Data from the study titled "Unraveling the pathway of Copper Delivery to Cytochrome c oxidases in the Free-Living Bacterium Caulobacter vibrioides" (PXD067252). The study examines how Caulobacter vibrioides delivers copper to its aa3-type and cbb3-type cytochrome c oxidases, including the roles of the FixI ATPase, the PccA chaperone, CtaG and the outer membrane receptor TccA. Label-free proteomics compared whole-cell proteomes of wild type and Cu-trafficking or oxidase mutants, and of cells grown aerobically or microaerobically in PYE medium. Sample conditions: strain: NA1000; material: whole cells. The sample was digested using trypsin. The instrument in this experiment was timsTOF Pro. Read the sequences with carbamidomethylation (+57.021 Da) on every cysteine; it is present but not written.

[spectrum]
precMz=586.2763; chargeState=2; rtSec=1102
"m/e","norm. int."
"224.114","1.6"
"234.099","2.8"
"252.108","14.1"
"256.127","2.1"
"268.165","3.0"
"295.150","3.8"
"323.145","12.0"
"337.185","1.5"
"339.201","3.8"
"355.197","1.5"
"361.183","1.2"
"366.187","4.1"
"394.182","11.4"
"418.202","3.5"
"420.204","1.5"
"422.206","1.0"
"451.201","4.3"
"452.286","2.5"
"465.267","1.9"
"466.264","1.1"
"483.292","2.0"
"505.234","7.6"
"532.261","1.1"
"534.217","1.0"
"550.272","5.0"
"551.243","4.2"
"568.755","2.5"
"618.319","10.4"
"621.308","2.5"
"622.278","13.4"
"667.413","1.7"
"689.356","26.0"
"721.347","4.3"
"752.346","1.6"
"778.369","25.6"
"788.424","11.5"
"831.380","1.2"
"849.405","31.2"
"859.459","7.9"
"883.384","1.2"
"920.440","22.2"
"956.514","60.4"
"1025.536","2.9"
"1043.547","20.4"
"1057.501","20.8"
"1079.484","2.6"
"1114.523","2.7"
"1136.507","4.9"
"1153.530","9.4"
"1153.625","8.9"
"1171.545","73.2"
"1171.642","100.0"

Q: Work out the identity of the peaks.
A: 420.204 y3, 551.243 y4, 622.278 y5, 721.347 y6, 778.369 y7, 849.405 y8, 920.440 y9, 1057.501 y10, 1114.523 y11, 252.108 b3, 323.145 b4, 394.182 b5, 451.201 b6, 550.272 b7, 621.308 b8, 752.346 b9, 883.384 b10, 534.217 y4-NH3, 234.099 b3-H2O, 532.261 b7-H2O, 224.114 a3, 295.150 a4, 366.187 a5, 1171.545 prec

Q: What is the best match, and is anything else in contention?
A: GGHAAGVAMMNR (0.99)
Likely also present: KSPAVALSGGER [z=2] - 361.183 y3, 418.202 y4, 483.292 b5, 505.234 y5, 618.319 y6, 667.413 b7, 689.356 y7, 788.424 y8, 859.459 y9, 956.514 y10, 1043.547 y11